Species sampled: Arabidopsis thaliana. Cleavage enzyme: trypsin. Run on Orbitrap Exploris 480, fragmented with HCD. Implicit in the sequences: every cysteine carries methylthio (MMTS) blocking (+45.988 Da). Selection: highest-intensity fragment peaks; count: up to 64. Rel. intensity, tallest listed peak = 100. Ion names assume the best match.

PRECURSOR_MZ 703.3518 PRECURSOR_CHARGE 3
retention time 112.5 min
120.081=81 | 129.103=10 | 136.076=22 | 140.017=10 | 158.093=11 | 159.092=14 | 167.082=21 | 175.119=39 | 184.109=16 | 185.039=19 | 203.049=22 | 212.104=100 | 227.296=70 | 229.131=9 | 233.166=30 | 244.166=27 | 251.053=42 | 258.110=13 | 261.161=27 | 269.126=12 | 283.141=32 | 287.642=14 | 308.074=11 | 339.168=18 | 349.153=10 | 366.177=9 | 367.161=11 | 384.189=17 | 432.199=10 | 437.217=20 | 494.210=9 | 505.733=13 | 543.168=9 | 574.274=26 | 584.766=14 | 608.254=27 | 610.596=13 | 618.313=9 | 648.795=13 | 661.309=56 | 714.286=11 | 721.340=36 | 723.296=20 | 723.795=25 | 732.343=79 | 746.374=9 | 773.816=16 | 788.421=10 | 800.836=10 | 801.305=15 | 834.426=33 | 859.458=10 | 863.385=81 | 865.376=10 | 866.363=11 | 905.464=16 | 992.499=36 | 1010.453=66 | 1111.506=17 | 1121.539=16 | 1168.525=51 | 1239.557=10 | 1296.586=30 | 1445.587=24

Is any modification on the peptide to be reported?
No, nothing to report.

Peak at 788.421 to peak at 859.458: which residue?
The spacing comes out at 71.037. That corresponds to alanine (A), residue mass 71.037.

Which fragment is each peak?
y2 +PK (244.17); y4 +CT (494.21); y5 +N (608.25); y6 +L (721.34); y7 +L (834.43); y8 +A (905.46); y9 +S (992.50); y10 +E (1121.54); b2 +IF (261.16); b5 +VEE (618.31); b7 +LG (788.42); b8 +A (859.46); y1-H2O (129.10); a2 (233.17); imm(F) (120.08)

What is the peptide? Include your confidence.
IFVEELGAQESALLNCTPK (99%)

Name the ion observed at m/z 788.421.
The peak at m/z 788.421 comes from b7, that is, the first 7 residues (IFVEELG), charge 1+.